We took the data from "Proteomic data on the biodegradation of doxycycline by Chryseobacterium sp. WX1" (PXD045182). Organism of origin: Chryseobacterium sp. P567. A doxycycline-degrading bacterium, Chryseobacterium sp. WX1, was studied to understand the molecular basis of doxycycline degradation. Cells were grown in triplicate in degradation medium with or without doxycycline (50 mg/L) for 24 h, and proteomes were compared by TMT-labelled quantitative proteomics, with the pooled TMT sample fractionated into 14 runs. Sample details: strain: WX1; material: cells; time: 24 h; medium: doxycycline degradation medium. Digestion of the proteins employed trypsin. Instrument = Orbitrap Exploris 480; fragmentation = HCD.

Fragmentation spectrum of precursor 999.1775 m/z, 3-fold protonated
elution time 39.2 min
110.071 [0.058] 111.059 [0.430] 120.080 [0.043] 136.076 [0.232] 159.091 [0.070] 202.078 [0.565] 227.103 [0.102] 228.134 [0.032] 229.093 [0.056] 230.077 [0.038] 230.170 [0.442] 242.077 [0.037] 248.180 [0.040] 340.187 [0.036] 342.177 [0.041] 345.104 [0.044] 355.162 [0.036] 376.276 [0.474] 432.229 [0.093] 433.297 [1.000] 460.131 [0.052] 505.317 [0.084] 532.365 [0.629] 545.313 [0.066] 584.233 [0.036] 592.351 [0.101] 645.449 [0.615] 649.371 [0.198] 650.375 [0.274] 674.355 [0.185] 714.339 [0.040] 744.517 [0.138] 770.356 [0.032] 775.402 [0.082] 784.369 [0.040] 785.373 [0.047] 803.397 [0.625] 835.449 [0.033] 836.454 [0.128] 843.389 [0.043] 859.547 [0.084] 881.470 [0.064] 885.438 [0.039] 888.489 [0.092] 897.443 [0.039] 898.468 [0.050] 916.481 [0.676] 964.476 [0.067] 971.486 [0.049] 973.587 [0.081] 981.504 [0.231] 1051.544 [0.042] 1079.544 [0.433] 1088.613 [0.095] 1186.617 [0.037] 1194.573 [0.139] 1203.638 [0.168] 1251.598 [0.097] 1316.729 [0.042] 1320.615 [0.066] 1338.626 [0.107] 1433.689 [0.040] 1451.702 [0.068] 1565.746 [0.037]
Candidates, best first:
#1 (+229.16)-SDLEEIYN(+0.98)GSLNNLDDNDVLVGK(+229.16) 99%
Chemical formula: C123[13C]8H209N29[15N]2O48
Monoisotopic mass: 2994.5075 Da
Error: +1.0 ppm
Cleavages seen: 21 of 22
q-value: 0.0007
Measured neutral mass: 2994.511 Da
Order taken from the database: S1-D2
Ion assignments: imm Y at 136.076, LN internal at 228.134, NN internal at 229.093, DN internal at 230.077, tag ion at 230.170, LNN internal at 342.177, DDN internal at 345.104, y1 at 376.276, b2 at 432.229, y2 at 433.297, DDND internal at 460.131, y3 at 532.365, b3 at 545.313, y4 at 645.449, b4 at 674.355, y5 at 744.517, a5 at 775.402, b5 at 803.397, y6 at 859.547, a6 at 888.489, b6-H2O at 898.468, b6 at 916.481, y7 at 973.587, a7 at 1051.544, b7 at 1079.544, y8 at 1088.613, y9-NH3 at 1186.617, b8 at 1194.573, y9 at 1203.638, b9 at 1251.598, y10 at 1316.729, b10-H2O at 1320.615, b10 at 1338.626, b11-H2O at 1433.689, b11 at 1451.702, b12 at 1565.746